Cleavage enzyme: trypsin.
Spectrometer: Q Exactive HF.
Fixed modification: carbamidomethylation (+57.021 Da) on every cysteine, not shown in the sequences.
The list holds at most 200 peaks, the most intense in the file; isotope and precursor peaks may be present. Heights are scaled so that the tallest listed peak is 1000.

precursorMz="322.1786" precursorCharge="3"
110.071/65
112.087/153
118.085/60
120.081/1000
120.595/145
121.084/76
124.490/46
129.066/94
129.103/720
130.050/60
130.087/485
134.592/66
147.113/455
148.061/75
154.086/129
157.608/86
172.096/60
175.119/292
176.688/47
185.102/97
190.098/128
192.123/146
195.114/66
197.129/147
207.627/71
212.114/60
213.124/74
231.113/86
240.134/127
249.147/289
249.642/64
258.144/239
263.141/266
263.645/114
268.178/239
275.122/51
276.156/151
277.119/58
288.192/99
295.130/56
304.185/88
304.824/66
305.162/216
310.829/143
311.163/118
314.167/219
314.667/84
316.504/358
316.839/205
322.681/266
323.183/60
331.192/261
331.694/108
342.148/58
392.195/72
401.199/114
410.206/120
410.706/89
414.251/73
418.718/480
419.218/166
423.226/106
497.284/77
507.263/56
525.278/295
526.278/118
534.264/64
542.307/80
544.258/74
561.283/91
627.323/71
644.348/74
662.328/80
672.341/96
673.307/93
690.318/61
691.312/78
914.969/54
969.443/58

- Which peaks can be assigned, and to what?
  y1 +K	147.113
y2 +E	276.156
y3 +F	423.226
y3++	212.114
y6++ +REQ	418.718
b3 +KRE	414.251
b3++	207.627
b4 +Q	542.307
y1-H2O	129.103
y1-NH3	130.087
y2-H2O	258.144
y4-NH3	534.264
y6-NH3++	410.206
b2-NH3	268.178
b2-NH3++	134.592
b4-NH3	525.278
b4-NH3++	263.141
b5-NH3	672.341
b6-NH3++	401.199
precursor-NH3+++	316.504
internal FE	277.119
internal REQF	561.283
imm R-NH3	112.087
imm F	120.081
imm F 13C	121.084
b4-NH3++ 13C	263.645
precursor-NH3+++ 13C	316.839
y6-NH3++ 13C	410.706
y6++ 13C	419.218
b4-NH3 13C	526.278

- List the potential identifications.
  KREQFEK, probability 99%

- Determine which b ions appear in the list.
  b3 and b4.

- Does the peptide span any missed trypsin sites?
  Cleavage was missed after K1 and R2, for a total of 2.

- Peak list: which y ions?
  y1, y2, y3 and y6.

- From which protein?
  Laminin subunit beta-3 (LAMB3, Q13751), residues 699 to 705.